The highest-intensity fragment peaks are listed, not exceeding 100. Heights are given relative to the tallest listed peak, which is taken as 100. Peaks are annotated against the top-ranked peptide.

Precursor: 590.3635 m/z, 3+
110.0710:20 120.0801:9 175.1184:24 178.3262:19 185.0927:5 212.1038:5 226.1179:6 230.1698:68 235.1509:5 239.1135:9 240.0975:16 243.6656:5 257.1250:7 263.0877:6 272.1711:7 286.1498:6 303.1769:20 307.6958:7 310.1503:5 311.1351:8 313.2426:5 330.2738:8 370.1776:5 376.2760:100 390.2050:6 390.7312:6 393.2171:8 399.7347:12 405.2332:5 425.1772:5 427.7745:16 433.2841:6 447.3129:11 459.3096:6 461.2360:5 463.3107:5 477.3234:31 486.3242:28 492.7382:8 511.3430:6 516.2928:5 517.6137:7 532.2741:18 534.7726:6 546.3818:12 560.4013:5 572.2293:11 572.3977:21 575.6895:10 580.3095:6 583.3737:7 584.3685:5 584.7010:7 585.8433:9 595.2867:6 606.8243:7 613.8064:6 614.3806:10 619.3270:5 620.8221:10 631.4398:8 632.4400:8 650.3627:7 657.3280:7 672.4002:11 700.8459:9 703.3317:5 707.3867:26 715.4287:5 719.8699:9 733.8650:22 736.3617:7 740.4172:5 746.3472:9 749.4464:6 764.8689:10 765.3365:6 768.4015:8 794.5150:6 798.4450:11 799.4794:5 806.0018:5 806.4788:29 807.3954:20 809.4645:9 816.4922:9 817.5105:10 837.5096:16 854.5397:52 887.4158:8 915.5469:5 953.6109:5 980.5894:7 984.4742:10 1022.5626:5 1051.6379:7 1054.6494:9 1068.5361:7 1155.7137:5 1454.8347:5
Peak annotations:
230.1698,whole tag
854.5397,y5
486.3242,b2
175.1184,y1
427.7745,y5^2
837.5096,y5-NH3
399.7347,b5-H2O^2
614.3806,b3
1054.6494,y7
330.2738,a1
584.7010,prec-H2O^3 13C
583.3737,int(PQK(tmt))
307.6958,b3^2
272.1711,y2
235.1509,b2-NH3^2
915.5469,b6
953.6109,y6
715.4287,b4
243.6656,b2^2
1155.7137,y8
584.3685,prec-H2O^3
Candidates:
#1 K(tmt)QQTTVPQK(tmt)PR (0.80)

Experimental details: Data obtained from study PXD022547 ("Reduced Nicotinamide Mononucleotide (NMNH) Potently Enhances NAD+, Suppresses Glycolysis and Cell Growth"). The sample analysed here came from Homo sapiens. Experimental condition: material: cultured cells. Peptides were generated by digestion with trypsin. Instrument: Orbitrap Fusion Lumos (fragmentation by HCD).